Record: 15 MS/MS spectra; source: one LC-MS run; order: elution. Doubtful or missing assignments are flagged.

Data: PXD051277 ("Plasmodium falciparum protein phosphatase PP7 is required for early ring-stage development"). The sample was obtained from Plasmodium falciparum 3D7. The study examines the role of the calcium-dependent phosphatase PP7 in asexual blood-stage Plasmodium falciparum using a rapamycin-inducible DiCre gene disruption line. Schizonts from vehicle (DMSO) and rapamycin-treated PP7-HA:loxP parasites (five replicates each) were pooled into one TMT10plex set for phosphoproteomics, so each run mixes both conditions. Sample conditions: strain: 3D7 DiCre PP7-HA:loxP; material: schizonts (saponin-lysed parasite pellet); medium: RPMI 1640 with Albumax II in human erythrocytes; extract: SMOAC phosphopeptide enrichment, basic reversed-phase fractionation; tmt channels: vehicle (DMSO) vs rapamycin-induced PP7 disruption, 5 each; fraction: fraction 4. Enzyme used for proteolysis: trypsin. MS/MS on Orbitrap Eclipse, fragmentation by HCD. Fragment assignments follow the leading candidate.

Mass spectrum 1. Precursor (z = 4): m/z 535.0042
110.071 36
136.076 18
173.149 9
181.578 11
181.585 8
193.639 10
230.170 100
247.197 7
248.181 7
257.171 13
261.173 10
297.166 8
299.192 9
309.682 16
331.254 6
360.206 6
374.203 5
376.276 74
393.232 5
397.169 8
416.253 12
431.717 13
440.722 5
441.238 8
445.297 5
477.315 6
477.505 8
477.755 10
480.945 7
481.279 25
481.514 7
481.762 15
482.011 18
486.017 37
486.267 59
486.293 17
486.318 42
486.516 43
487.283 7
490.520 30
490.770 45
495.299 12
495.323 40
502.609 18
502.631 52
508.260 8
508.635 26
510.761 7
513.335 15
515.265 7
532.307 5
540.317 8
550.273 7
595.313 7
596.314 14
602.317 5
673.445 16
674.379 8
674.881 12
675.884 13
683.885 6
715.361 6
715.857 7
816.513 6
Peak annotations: y1 376.276; y2 513.335; y2++ 257.171; b1++ 193.639; y2-H2O 495.323; y7-H3PO4++ 540.317; b2-NH3 532.307; b3-H3PO4++ 309.682; b4-H3PO4++ 374.203; b5-H3PO4++ 431.717; imm H 110.071; imm Y 136.076; cleaved tag 230.170
Proposed sequence: (tmt)-RYS(ph)EDS(ph)RINNHK(tmt)
Match confidence: 99%
Precursor error: -2.0 ppm; Explained intensity: 32%; Bond coverage: 3 of 11; Protein: Zinc finger Ran-binding domain-containing protein 2 (PF3D7_0408300, Q9U0K3)

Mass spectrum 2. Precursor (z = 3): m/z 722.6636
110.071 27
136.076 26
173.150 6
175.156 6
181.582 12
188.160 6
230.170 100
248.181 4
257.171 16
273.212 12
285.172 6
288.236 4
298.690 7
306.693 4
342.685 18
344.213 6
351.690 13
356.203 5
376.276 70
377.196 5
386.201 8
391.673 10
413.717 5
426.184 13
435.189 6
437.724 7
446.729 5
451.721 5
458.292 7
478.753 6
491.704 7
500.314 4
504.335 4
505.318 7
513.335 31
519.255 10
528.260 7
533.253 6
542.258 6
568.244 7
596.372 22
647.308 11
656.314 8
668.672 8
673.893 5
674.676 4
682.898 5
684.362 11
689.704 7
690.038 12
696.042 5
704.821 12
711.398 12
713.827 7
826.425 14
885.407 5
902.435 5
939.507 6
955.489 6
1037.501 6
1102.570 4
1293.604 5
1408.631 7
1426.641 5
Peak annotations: y1 376.276; y2 513.335; y2++ 257.171; b1 344.213; b2 500.314; b4++ 391.673; b5++ 435.189; y3-CH4SO 596.372; y4-CH4SO 711.398; y5-CH4SO 826.425; y6-CH4SO 939.507; y7-CH4SO 1102.570; b3-H3PO4++ 285.172; b4-H3PO4 684.362; b4-H3PO4++ 342.685; b5-H3PO4++ 386.201; b5-H2O++ 426.184; b6-H3PO4 902.435; b6-H3PO4++ 451.721; b6-H2O++ 491.704; b7-H3PO4++ 533.253; b9-H3PO4 1293.604; b9-H3PO4++ 647.308; b10-H3PO4 1408.631; b10-H3PO4++ 704.821; imm H 110.071; imm Y 136.076; cleaved tag 230.170
Proposed sequence: (tmt)-NRS(ph)DSMYLDDM(ox)HK(tmt)
Match confidence: 99%
Precursor error: +0.1 ppm; Explained intensity: 66%; Bond coverage: 6 of 12; Protein: phosphoinositide 5-phosphatase (PF3D7_0705500, Q8IC15)

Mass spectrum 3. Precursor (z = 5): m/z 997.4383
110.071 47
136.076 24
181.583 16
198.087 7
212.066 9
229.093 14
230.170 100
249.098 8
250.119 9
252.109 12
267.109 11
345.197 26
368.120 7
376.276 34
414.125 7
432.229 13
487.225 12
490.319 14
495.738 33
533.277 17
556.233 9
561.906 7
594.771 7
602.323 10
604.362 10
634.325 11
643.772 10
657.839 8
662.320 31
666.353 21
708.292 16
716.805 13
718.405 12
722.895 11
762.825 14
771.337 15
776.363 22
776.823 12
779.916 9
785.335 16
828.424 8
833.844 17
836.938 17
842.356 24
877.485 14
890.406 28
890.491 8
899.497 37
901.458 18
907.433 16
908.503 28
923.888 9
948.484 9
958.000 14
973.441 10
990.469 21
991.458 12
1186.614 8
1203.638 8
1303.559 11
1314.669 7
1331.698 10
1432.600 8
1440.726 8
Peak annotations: y1 376.276; y2 490.319; y3 604.362; y4 718.405; y8 1203.638; y8++ 602.323; y9 1331.698; y9++ 666.353; y10++ 722.895; y11++ 779.916; y12++ 836.938; y13++ 901.458; y14++ 958.000; b1 345.197; b2 432.229; b3 533.277; b4 662.320; b5 776.363; b6 890.406; y8-NH3 1186.614; y9-NH3 1314.669; y9-NH3++ 657.839; y12-NH3++ 828.424; b7-CH4SO 973.441; b10-CH4SO 1303.559; b11-CH4SO 1432.600; a4 634.325; internal NN 229.093; internal EH-H2O 249.098; internal HN 252.109; internal EH 267.109; internal IS(ph)S 368.120; imm H 110.071; imm Y 136.076; cleaved tag 230.170
Proposed sequence: (tmt)-DSTENNM(ox)NTDEHNYYNNGNIS(ph)SNDLENNIQTNNRNNNK(tmt)
Match confidence: 30%
Other candidates: (tmt)-DSTENNM(ox)NTDEHNYYNNGNISS(ph)NDLENNIQTNNRNNNK(tmt) (30%); (tmt)-DSTENNM(ox)NT(ph)DEHNYYNNGNISSNDLENNIQTNNRNNNK(tmt) (20%)
The site of the modification is ambiguous.

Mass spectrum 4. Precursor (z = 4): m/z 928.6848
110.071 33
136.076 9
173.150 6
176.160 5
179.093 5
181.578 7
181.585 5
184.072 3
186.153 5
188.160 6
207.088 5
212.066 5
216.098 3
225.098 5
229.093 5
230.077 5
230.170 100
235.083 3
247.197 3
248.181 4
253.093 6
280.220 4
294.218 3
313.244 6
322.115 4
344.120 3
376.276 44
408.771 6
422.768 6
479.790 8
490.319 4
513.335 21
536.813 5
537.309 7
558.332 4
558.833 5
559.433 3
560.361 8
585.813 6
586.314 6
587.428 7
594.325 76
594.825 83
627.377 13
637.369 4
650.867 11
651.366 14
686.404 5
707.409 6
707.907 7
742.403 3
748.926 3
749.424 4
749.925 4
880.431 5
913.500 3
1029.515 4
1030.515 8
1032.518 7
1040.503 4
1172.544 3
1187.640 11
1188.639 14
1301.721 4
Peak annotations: y1 376.276; y2 513.335; y3 627.377; y4 742.403; y8 1172.544; b1 587.428; b1++ 294.218; b3++ 422.768; b4++ 479.790; b5++ 536.813; b6 1187.640; b6++ 594.325; b7++ 650.867; b8++ 707.409; y7-NH3 1040.503; b6-NH3++ 585.813; b9-H3PO4++ 748.926; b12-H3PO4++ 913.500; a1 559.433; internal SH-H2O 207.088; internal TN 216.098; internal SH 225.098; internal NN 229.093; internal ND 230.077; internal HD 253.093; internal NND 344.120; imm H 110.071; imm Y 136.076; cleaved tag 230.170; b6-NH3++ iso1 586.314; b6++ iso1 594.825; b7++ iso1 651.366; b8++ iso1 707.907; b9-H3PO4++ iso1 749.424; b9-H3PO4++ iso2 749.925; b6 iso1 1188.639
Proposed sequence: (tmt)-K(tmt)QENNDILT(ph)TNNNDYSHDNSNDNHK(tmt)
Match confidence: 65%
Other candidates: (tmt)-K(tmt)QENNDILTTNNNDY(ph)SHDNSNDNHK(tmt) (15%); (tmt)-K(tmt)QENNDILTT(ph)NNNDYSHDNSNDNHK(tmt) (15%)
The site of the modification is ambiguous.
Protein: Phosphoglycerate mutase (PF3D7_1409600, Q8ILZ9)

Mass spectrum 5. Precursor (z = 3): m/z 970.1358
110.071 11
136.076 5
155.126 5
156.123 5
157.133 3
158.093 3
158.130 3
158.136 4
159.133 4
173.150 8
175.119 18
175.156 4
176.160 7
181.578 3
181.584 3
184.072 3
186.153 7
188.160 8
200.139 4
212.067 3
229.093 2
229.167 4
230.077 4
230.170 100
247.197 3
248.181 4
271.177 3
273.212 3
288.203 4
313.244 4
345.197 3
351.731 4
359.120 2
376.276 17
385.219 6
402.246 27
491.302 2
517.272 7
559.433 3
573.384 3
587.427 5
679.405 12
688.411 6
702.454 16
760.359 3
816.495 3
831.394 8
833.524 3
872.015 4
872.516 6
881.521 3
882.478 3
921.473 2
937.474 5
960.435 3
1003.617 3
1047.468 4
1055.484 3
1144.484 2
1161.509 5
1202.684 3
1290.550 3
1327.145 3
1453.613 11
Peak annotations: y1 175.119; y2 288.203; y3 402.246; y4 517.272; y6 760.359; y7 831.394; y8 960.435; y9 1047.468; y10 1161.509; y11 1290.550; y12 1453.613; b1 587.427; b2 702.454; b2++ 351.731; b3 816.495; y1-NH3 158.093; y2-NH3 271.177; y3-NH3 385.219; y10-NH3 1144.484; b6-H3PO4++ 679.405; b9-H3PO4++ 882.478; a1 559.433; p-H3PO4+++ 937.474; internal NED 359.120; imm Y 136.076; cleaved tag 230.170
Proposed sequence: (tmt)-K(tmt)DNK(tmt)S(ph)DYENSEANEDNIR
Match confidence: 99%
Precursor error: -0.0 ppm; Explained intensity: 61%; Bond coverage: 14 of 17; Protein: DNA-directed RNA polymerases I, II, and III subunit RPABC2, putative (PF3D7_0303300, O77315)

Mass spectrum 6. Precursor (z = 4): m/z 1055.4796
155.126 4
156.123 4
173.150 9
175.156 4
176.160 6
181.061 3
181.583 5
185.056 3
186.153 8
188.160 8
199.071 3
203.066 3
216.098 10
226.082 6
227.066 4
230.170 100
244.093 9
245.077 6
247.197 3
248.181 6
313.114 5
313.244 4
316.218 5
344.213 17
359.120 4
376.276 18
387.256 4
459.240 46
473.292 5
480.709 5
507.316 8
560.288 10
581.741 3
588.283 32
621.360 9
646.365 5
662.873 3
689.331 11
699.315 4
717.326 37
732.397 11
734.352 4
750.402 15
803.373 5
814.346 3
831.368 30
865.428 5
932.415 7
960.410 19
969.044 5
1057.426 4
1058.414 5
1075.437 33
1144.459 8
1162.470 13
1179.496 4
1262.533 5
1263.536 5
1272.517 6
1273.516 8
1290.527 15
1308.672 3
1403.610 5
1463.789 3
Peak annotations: y1 376.276; y2 507.316; y3 621.360; y4 750.402; y5 865.428; b1 344.213; b2 459.240; b3 588.283; b4 717.326; b5 831.368; b6 960.410; b7 1075.437; b8 1162.470; b9 1290.527; b10 1403.610; y4-H2O 732.397; y9-H3PO4 1463.789; b4-H2O 699.315; b5-NH3 814.346; b7-H2O 1057.426; b7-NH3 1058.414; b8-H2O 1144.459; b9-H2O 1272.517; a1 316.218; a3 560.288; a4 689.331; a5 803.373; a6 932.415; a9 1262.533; internal DS-H2O 185.056; internal DS 203.066; internal SQ 216.098; internal EN-H2O 226.082; internal DE-H2O 227.066; internal EN 244.093; internal DE 245.077; internal NED 359.120; internal DK(tmt) 473.292; cleaved tag 230.170; a9 iso1 1263.536; b9-H2O iso1 1273.516
Proposed sequence: (tmt)-NDEENEDSQLVTNEGS(ph)DK(tmt)DAS(ph)TK(tmt)DENMK(tmt)
Match confidence: 40%
Other candidates: (tmt)-NDEENEDSQLVT(ph)NEGSDK(tmt)DAS(ph)TK(tmt)DENMK(tmt) (25%); (tmt)-NDEENEDSQLVTNEGS(ph)DK(tmt)DAST(ph)K(tmt)DENMK(tmt) (10%); (tmt)-NDEENEDSQLVT(ph)NEGSDK(tmt)DAST(ph)K(tmt)DENMK(tmt) (10%)
The site of the modification is ambiguous.
Protein: Kelch domain-containing protein, putative (PF3D7_1468100, Q8IKF6)

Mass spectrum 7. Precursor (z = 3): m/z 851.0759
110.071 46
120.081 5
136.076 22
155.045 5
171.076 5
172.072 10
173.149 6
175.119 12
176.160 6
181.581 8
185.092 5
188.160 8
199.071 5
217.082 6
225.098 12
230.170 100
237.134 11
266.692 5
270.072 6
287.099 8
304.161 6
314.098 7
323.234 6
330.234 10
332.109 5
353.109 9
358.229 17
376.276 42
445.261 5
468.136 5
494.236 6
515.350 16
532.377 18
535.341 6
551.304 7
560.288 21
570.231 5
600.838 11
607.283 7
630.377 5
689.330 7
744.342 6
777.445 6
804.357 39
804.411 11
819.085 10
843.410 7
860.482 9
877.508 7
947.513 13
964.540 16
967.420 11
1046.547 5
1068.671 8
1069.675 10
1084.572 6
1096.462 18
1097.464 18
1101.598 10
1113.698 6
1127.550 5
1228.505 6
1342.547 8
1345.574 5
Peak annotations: y1 376.276; y2 532.377; y2++ 266.692; y3++ 323.234; b1 358.229; b2 445.261; b3 560.288; b4 689.330; b5 804.357; b6 967.420; b7 1096.462; y2-NH3 515.350; a1 330.234; internal SDE-H2O 314.098; internal SDE 332.109; imm Y 136.076; cleaved tag 230.170; b7 iso1 1097.464
Proposed sequence: (tmt)-QSDEDYEMNPS(ph)ITSLRK(tmt)
Match confidence: 40%
Other candidates: (tmt)-QSDEDYEMNPSITS(ph)LRK(tmt) (35%); (tmt)-QSDEDYEMNPSIT(ph)SLRK(tmt) (25%)
The site of the modification is ambiguous.
Protein: Guanylate cyclase alpha (GCalpha, Q8IHY1)

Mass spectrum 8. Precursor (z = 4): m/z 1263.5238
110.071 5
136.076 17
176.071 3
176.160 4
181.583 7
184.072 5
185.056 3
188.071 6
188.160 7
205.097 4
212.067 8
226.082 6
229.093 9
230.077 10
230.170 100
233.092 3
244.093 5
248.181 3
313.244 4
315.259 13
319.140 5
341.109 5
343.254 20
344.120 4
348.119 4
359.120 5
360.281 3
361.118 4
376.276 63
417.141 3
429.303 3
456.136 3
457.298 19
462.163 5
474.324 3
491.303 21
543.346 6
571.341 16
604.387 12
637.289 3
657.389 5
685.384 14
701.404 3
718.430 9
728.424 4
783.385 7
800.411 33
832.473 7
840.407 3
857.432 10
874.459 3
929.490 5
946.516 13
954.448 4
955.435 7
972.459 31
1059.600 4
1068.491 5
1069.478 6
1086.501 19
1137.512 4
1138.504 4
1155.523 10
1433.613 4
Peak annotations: y1 376.276; y2 491.303; y3 604.387; y4 718.430; y5 832.473; y6 946.516; y7 1059.600; b1 343.254; b2 457.298; b3 571.341; b4 685.384; b5 800.411; b6 857.432; b7 972.459; b8 1086.501; y4-NH3 701.404; y6-NH3 929.490; b5-NH3 783.385; b6-NH3 840.407; b7-H2O 954.448; b7-NH3 955.435; b8-H2O 1068.491; b8-NH3 1069.478; b9-H3PO4 1155.523; b11-H3PO4 1433.613; a1 315.259; a2 429.303; a3 543.346; a4 657.389; internal NE-H2O 226.082; internal NN 229.093; internal ND 230.077; internal NE 244.093; internal DNE-H2O 341.109; internal NND 344.120; internal DNE 359.120; internal NDM 361.118; imm H 110.071; imm Y 136.076; cleaved tag 230.170
Proposed sequence: (tmt)-LNNNDGDNS(ph)YDNENDMINNDYNERHS(ph)GNNSYINNNLDK(tmt)
Match confidence: 30%
Other candidates: (tmt)-LNNNDGDNS(ph)YDNENDMINNDYNERHSGNNS(ph)YINNNLDK(tmt) (25%); (tmt)-LNNNDGDNS(ph)YDNENDMINNDY(ph)NERHSGNNSYINNNLDK(tmt) (15%); (tmt)-LNNNDGDNS(ph)YDNENDMINNDYNERHSGNNSY(ph)INNNLDK(tmt) (10%)
The site of the modification is ambiguous.

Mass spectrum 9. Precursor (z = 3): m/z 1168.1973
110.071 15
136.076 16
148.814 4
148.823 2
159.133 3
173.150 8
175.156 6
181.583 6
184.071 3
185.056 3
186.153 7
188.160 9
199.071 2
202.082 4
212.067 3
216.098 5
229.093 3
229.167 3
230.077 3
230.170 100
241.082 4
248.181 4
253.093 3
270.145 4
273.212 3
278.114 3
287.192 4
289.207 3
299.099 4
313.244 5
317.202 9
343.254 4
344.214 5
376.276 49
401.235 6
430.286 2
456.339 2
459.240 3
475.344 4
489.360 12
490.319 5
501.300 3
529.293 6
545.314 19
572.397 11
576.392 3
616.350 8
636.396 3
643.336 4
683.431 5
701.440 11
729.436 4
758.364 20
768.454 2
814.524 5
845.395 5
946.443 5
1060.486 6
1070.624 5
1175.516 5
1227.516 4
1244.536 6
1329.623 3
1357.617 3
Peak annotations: y1 376.276; y2 489.360; y3 636.396; b1 287.192; b2 401.235; b3 529.293; b4 643.336; b5 758.364; b6 845.395; b7 946.443; b8 1060.486; b9 1175.516; y3-CH4SO 572.397; y4-CH4SO 701.440; y5-CH4SO 814.524; b10-H3PO4 1244.536; b11-H3PO4 1357.617; a3 501.300; imm Y 136.076; cleaved tag 230.170
Proposed sequence: (tmt)-GNQNDSTNDS(ph)IYNTSSNNSSNTLEM(ox)LK(tmt)
Match confidence: 25%
Other candidates: (tmt)-GNQNDSTNDSIYNTSSNNSSNT(ph)LEM(ox)LK(tmt) (20%); (tmt)-GNQNDSTNDSIYNTSSNNSS(ph)NTLEM(ox)LK(tmt) (15%); (tmt)-GNQNDSTNDSIYNTSSNNS(ph)SNTLEM(ox)LK(tmt) (15%)
The site of the modification is ambiguous.

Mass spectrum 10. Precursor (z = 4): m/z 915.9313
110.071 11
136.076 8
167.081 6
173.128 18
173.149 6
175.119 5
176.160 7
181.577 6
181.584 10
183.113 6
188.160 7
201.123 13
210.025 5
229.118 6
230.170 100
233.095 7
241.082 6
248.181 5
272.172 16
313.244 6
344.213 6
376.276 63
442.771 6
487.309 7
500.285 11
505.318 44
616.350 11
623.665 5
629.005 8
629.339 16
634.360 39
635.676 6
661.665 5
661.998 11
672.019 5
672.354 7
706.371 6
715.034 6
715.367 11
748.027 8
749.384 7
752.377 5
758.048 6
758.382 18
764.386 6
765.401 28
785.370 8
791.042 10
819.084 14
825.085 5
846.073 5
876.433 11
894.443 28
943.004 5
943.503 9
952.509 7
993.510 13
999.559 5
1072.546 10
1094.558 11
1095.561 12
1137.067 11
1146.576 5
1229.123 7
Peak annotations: y1 376.276; y2 505.318; y3 634.360; y4 765.401; y5 894.443; y6 993.510; y7 1094.558; b1 344.213; y2-H2O 487.309; y3-H2O 616.350; y5-H2O 876.433; b4-H3PO4++ 442.771; b5-H3PO4 999.559; b5-H3PO4++ 500.285; cleaved tag 230.170; y7 iso1 1095.561
Proposed sequence: (tmt)-NK(tmt)NS(ph)DK(tmt)S(ph)ETNDEEEVTVEMEEK(tmt)
Match confidence: 60%
Other candidates: (tmt)-NK(tmt)NS(ph)DK(tmt)SET(ph)NDEEEVTVEMEEK(tmt) (30%)
The site of the modification is ambiguous.
Protein: Uncharacterized protein (PF3D7_0822900, Q8IB63)

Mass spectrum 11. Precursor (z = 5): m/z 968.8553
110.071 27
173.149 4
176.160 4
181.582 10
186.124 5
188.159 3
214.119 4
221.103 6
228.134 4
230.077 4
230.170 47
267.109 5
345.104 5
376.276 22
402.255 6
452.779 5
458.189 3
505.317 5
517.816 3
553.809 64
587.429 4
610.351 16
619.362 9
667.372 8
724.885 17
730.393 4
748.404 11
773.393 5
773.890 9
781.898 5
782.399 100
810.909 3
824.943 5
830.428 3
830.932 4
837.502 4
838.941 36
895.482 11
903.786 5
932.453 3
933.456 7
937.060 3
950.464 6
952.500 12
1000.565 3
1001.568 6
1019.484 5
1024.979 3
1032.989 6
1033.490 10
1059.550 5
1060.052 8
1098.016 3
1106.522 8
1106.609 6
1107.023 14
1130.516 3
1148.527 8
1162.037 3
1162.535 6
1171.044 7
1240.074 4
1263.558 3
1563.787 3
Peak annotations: y1 376.276; y2 505.317; y3 619.362; y4 748.404; y6 950.464; b1 587.429; b3++ 402.255; b4++ 452.779; b6 1106.609; b6++ 553.809; b7++ 610.351; b8++ 667.372; b9++ 724.885; b10 1563.787; b10++ 782.399; b11++ 838.941; b12++ 895.482; b13++ 952.500; b15++ 1059.550; y4-H2O 730.393; y6-H2O 932.453; y7-H3PO4 1019.484; y8-H3PO4 1148.527; y9-H3PO4 1263.558; y10-H3PO4++ 810.909; y14-H3PO4++ 1032.989; y15-H3PO4++ 1106.522; y16-H3PO4++ 1171.044; b10-H2O++ 773.393; b10-NH3++ 773.890; b11-NH3++ 830.428; internal NV-CO 186.124; internal NV 214.119; internal IN 228.134; internal ND 230.077; internal HE 267.109; internal NDD 345.104; internal DIND 458.189; imm H 110.071; cleaved tag 230.170; b11-NH3++ iso1 830.932; y14-H3PO4++ iso1 1033.490; b15++ iso1 1060.052; y15-H3PO4++ iso1 1107.023
Proposed sequence: (tmt)-K(tmt)SETSDINDDLINVDM(ox)HEFSNNEK(tmt)DES(ph)SDENEK(tmt)
Match confidence: 85%
Other candidates: (tmt)-K(tmt)SETSDINDDLINVDM(ox)HEFSNNEK(tmt)DESS(ph)DENEK(tmt) (15%)
The site of the modification is ambiguous.
Precursor error: +0.7 ppm; Explained intensity: 86%; Bond coverage: 17 of 32; Protein: GPCR-like receptor SR25 (PF3D7_0713400, Q8IBW3)

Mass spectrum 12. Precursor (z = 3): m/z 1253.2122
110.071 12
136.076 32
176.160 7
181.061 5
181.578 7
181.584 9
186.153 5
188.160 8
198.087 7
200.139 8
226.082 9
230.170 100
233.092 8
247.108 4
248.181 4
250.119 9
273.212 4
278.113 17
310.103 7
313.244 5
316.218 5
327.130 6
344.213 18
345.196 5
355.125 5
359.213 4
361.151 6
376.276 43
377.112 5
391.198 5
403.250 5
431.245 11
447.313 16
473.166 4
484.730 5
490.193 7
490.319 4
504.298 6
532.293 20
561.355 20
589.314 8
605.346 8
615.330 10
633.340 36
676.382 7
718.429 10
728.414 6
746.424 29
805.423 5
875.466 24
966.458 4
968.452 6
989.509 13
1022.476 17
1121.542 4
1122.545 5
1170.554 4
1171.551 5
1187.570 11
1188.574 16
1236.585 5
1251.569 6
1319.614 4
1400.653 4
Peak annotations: y1 376.276; y2 447.313; y3 561.355; y4 676.382; y5 805.423; y7 1022.476; y8 1121.542; b1 344.213; b2 431.245; b3 532.293; b4 633.340; b5 746.424; b6 875.466; b7 989.509; b9 1251.569; b4-H2O 615.330; b5-H2O 728.414; b9-CH4SO 1187.570; a1 316.218; a2 403.250; a3 504.298; a4 605.346; a5 718.429; internal YN-CO 250.119; internal YN 278.113; internal NM(ox)D 377.112; internal YNI 391.198; imm Y 136.076; cleaved tag 230.170; y8 iso1 1122.545; b9-CH4SO iso1 1188.574
Proposed sequence: (tmt)-NSTTIENM(ox)DMY(ph)SQEYNIYNVGC(cam)EDNAK(tmt)
Match confidence: 35%
Other candidates: (tmt)-NSTTIENM(ox)DMYS(ph)QEYNIYNVGC(cam)EDNAK(tmt) (25%); (tmt)-NSTTIENM(ox)DMYSQEYNIY(ph)NVGC(cam)EDNAK(tmt) (20%); (tmt)-NSTTIENM(ox)DMYSQEY(ph)NIYNVGC(cam)EDNAK(tmt) (15%)
The site of the modification is ambiguous.
Protein: Palmitoyltransferase (PF3D7_0609800, C6KSU5)

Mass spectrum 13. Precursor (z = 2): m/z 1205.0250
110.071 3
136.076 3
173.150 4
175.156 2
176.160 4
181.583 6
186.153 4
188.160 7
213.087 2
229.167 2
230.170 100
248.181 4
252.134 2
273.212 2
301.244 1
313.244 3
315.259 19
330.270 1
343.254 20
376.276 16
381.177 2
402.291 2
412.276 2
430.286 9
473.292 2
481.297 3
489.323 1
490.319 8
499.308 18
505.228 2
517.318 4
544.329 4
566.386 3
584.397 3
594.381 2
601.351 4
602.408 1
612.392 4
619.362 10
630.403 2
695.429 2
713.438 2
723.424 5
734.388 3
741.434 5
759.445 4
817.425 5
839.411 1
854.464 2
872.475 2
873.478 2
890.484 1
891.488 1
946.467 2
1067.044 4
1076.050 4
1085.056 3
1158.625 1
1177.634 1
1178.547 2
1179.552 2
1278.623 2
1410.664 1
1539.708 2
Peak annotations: y1 376.276; y2 490.319; y3 619.362; y4 734.388; b1 343.254; b2 430.286; b3 517.318; b4 630.403; b5 759.445; b6 890.484; y2-NH3 473.292; y3-H2O 601.351; y5-CH4SO 817.425; y6-CH4SO 946.467; b2-H2O 412.276; b3-H2O 499.308; b4-H2O 612.392; b5-H2O 741.434; b6-H2O 872.475; a1 315.259; a2 402.291; a3 489.323; a4 602.408; imm Y 136.076; cleaved tag 230.170
Proposed sequence: (tmt)-ISSIEMVS(ph)Y(ph)EM(ox)DENK(tmt)
Match confidence: 95%
Precursor error: +0.8 ppm; Explained intensity: 71%; Bond coverage: 10 of 14; Protein: glutamate--cysteine ligase (PF3D7_0918900, Q8I2W4)

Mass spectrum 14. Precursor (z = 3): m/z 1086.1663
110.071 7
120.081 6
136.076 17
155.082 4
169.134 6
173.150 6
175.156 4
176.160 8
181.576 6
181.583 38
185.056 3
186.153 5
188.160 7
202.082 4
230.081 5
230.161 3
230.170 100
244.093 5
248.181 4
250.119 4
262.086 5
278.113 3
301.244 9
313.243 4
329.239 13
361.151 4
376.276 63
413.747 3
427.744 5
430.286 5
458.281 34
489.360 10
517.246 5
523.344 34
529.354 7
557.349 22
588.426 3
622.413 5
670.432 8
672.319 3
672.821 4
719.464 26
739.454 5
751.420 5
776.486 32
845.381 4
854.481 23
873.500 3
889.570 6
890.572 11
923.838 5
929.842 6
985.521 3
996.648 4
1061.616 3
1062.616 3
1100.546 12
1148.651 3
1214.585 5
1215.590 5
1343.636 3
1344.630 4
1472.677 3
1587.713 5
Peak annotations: y1 376.276; y2 523.344; y3 622.413; y4 719.464; y5 776.486; y6 889.570; y8 1061.616; y9 1148.651; b1 329.239; b2 458.281; b3 557.349; b4 670.432; b5-H2O 739.454; b6-H2O 854.481; b7-H2O 985.521; b8-H2O 1100.546; b9-H2O 1214.585; b10-H2O 1343.636; b10-NH3 1344.630; b11-H2O 1472.677; b12-NH3 1587.713; a1 301.244; a2 430.286; a3 529.354; internal GP 155.082; internal NS 202.082; internal NE 244.093; internal M(ox)N 262.086; imm F 120.081; imm Y 136.076; cleaved tag 230.170; y8 iso1 1062.616; b9-H2O iso1 1215.590
Proposed sequence: (tmt)-VEVLSDMDNEENY(ph)M(ox)NSGDLGPVFK(tmt)
Match confidence: 50%
Other candidates: (tmt)-VEVLS(ph)DM(ox)DNEENYMNSGDLGPVFK(tmt) (45%)
The site of the modification is ambiguous.
Protein: Rhoptry surface protein CERLI1 (CERLI1, O96188)

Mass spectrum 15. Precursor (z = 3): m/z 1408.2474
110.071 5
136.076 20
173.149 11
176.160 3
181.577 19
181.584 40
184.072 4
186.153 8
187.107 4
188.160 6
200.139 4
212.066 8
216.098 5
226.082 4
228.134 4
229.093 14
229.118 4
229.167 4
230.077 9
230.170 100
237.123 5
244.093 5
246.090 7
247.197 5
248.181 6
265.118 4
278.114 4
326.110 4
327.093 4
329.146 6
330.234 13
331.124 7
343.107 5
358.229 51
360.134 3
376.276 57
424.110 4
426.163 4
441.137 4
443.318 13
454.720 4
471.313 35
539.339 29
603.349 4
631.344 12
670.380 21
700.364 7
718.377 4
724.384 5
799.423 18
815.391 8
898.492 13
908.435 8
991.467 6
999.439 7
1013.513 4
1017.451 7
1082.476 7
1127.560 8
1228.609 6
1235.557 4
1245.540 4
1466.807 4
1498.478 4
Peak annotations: y1 376.276; y2 539.339; y3 670.380; y4 799.423; y5 898.492; y6 1013.513; y7 1127.560; y8 1228.609; b1 358.229; b2 471.313; b3 631.344; b4 718.377; b4-H2O 700.364; b5-H2O 815.391; b7-H3PO4 1017.451; a1 330.234; a2 443.318; a3 603.349; internal NI-CO 200.139; internal TN 216.098; internal EN-H2O 226.082; internal NI 228.134; internal NN 229.093; internal VE 229.118; internal ND 230.077; internal TY-CO 237.123; internal EN 244.093; internal NM 246.090; internal TY 265.118; internal YN 278.114; internal NDV 329.146; internal TND 331.124; internal NNM 360.134; imm Y 136.076; cleaved tag 230.170
Proposed sequence: (tmt)-QIC(cam)SDS(ph)DTY(ph)TYNNMNNNDVENITNDVEMYK(tmt)
Match confidence: 20%
Other candidates: (tmt)-QIC(cam)SDS(ph)DT(ph)YTYNNMNNNDVENITNDVEMYK(tmt) (15%); (tmt)-QIC(cam)SDS(ph)DTYT(ph)YNNMNNNDVENITNDVEMYK(tmt) (10%); (tmt)-QIC(cam)S(ph)DSDTY(ph)TYNNMNNNDVENITNDVEMYK(tmt) (5%)
The site of the modification is ambiguous.